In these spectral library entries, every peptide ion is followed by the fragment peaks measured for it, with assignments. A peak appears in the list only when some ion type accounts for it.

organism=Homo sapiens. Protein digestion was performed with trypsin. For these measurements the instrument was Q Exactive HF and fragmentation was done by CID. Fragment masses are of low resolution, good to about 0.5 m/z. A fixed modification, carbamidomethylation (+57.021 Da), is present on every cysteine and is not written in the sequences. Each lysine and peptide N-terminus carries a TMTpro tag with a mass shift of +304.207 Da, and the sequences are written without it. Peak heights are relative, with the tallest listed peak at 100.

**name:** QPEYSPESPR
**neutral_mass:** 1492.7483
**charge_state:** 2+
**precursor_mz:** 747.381
mass/charge,rel_int,ion
359.16,11,y3+
405.33,12,a1+
433.28,54,b1+
531.37,8,y9++
585.29,9,y5+
642.36,4,b3-NH3+
659.35,21,b3+
660.29,5,b3+ 13C
672.33,11,y6+
738.58,29,precursor-H2O++
822.40,7,b4+
835.37,15,y7+
909.46,9,b5+
1061.47,100,y9+
1062.43,17,y9+ 13C
1135.55,12,b7+
Assignment confidence: 98%

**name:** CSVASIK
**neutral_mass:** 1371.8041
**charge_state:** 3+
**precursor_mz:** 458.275
mass/charge,rel_int,ion
282.60,8,y2++
361.61,22,b4++ or y4++
396.33,44,b5-H2O++
405.36,18,b5++
451.30,100,y1+
452.29,33,y1+ 13C
564.41,9,y2+
651.32,16,y3+ or b3+
722.37,9,b4+ or y4+
Assignment confidence: 95%